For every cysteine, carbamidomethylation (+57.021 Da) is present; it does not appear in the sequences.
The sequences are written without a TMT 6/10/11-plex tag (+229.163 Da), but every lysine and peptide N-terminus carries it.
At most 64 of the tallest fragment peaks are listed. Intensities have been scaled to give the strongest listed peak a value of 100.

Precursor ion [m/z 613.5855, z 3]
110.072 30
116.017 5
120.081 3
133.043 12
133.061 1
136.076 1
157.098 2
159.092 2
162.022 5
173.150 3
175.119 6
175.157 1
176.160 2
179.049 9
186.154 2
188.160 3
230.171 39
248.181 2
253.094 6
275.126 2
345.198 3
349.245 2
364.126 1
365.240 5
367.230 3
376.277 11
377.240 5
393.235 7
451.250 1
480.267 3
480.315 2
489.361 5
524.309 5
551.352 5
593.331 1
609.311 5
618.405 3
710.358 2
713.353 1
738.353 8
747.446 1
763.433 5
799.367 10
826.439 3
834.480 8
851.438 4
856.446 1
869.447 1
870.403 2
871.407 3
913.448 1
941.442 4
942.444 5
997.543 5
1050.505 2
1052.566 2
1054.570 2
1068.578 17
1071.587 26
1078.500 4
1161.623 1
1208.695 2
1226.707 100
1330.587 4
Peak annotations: y1 +C (179.049) | b1 +F (377.240) | b2 +F (524.309) | b4 +CD (799.367) | b5 +A (870.403) | b6 +A (941.442) | b7 +H (1078.500) | b9 +HD (1330.587) | a1 (349.245) | a6 (913.448) | a7 (1050.505) | immonium H (110.072) | immonium F (120.081) | immonium C(cam) (133.043) | tag ion (230.171)
Top hit: FFCDAAHHDESNC (0.99)
Modifications: only the fixed ones
Molecular formula: C74[13C]4H108N21[15N]O26S2
Precursor mass error: -0.2 ppm
Explained intensity: 31%
Bond coverage: 8 of 12
From protein: Formin-like protein 3 (FMNL3, Q8IVF7)
Species: Homo sapiens
Order taken from the database: C3-D4, H8-D9, E10-N12

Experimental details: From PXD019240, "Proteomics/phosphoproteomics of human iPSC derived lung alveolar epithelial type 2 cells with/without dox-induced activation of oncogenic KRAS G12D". The origin of the sample is Homo sapiens. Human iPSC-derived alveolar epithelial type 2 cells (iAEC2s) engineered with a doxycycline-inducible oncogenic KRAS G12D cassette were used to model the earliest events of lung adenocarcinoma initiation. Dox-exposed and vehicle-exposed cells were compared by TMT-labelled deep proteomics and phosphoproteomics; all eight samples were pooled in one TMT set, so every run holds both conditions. The sample: strain: iPSC line with NKX2-1 GFP and SFTPC tdTomato reporters; material: iPSC-derived alveolar epithelial type 2 cells; genotype: doxycycline-inducible KRAS G12D in AAVS1; extract: whole proteome; tmt mix: doxycycline vs vehicle. The proteins had been digested by trypsin. The instrument used was Q Exactive HF-X. Charge deconvolution was applied to those fragments whose charge was readable.